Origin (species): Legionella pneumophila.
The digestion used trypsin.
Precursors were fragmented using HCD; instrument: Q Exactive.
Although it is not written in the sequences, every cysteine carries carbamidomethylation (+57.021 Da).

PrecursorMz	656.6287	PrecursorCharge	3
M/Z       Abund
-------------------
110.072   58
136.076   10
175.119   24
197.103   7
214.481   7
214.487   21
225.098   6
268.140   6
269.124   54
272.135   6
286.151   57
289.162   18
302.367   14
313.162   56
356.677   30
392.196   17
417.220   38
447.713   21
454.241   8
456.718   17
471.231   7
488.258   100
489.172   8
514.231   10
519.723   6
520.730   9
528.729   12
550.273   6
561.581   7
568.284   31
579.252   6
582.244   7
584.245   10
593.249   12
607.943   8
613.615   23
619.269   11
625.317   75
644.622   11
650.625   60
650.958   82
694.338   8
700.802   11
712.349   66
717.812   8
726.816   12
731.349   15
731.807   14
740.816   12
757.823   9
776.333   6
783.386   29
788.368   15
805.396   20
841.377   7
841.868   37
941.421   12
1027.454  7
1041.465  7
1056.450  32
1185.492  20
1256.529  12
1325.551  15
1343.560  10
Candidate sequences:
1. ERPANYGH(ox)DEASHAQNR [fairly high]
PTMs: oxidation on H8; Explained intensity: 90%; Source protein: Peptidoglycan-associated lipoprotein (pal, P26493); Species: Legionella pneumophila; Observed mass: 1966.864 Da; Stretches of unproven order: P3-A4
Matched peaks:
  488.258 y4
  650.958 prec-NH3+++
  625.317 y5
  712.349 y6
  650.625 prec-H2O+++
  110.072 imm H
  286.151 b2
  313.162 y5++
  269.124 b2-NH3
  417.220 y3
  841.868 y15++
  1056.450 b9
  568.284 b5
  356.677 y6++
  783.386 y7
  175.119 y1
  613.615 y16+++
  447.713 y8-H2O++
  1185.492 b10
  289.162 y2
  456.718 y8++
  392.196 y7++
  788.368 b7
  1325.551 b12-H2O
  731.349 b6
  731.807 b13-H2O++
  1256.529 b11
  740.816 b13++
  528.729 b9++
  941.421 b8
  593.249 b10++
  619.269 y11++
  700.802 y12++
  136.076 imm Y
  514.231 y9++
  1343.560 b12
  584.245 b10-H2O++
  757.823 y13++
  694.338 y6-H2O
  454.241 b4
  489.172 internal YGH(ox)D
  561.581 y15+++
  582.244 y10-NH3++
  471.231 y4-NH3
  1027.454 y9
  197.103 internal SH-CO
  225.098 internal SH
  268.140 b2-H2O
  776.333 b14++
  272.135 y2-NH3
  550.273 b5-H2O
  519.723 b9-H2O++